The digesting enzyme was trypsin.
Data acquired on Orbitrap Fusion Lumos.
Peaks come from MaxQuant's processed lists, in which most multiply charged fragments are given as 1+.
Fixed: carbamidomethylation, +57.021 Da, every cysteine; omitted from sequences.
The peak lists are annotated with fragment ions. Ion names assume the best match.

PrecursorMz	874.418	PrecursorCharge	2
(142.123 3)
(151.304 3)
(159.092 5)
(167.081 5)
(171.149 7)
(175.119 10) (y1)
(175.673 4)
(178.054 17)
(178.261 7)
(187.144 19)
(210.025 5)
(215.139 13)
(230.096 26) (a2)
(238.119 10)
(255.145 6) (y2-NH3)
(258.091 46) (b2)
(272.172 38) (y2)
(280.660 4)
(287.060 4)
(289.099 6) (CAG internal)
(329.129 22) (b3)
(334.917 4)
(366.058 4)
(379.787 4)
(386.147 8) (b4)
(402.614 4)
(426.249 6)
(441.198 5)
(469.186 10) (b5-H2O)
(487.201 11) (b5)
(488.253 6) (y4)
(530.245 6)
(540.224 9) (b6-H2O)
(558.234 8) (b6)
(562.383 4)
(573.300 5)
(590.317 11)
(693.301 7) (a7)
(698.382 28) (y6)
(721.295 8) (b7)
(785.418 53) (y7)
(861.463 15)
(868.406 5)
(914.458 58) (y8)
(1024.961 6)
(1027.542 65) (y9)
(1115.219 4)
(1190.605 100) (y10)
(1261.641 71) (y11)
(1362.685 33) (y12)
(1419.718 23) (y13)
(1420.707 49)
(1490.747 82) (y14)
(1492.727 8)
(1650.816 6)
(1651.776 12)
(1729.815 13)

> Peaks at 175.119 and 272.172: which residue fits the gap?
gap=97.053; residue=proline (P); residue mass=97.053

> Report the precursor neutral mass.
Neutral mass: 1746.821 Da; formula: (m/z − 1.00728) × 2.

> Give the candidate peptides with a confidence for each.
  PCAGTAYLESPLSEPR, 99%

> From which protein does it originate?
Small ribosomal subunit protein uS17m (Mrps17, Q9CQE3), residues 99 to 114.

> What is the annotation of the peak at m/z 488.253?
Ion y4 is the peak at m/z 488.253: the last 4 residues (SEPR), charge 1+.

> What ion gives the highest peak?
m/z 1190.605 is y10: the last 10 residues (YLESPLSEPR), charge 1+.

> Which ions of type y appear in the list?
y1, y2, y4, y6, y7, y8, y9, y10, y11, y12, y13 and y14.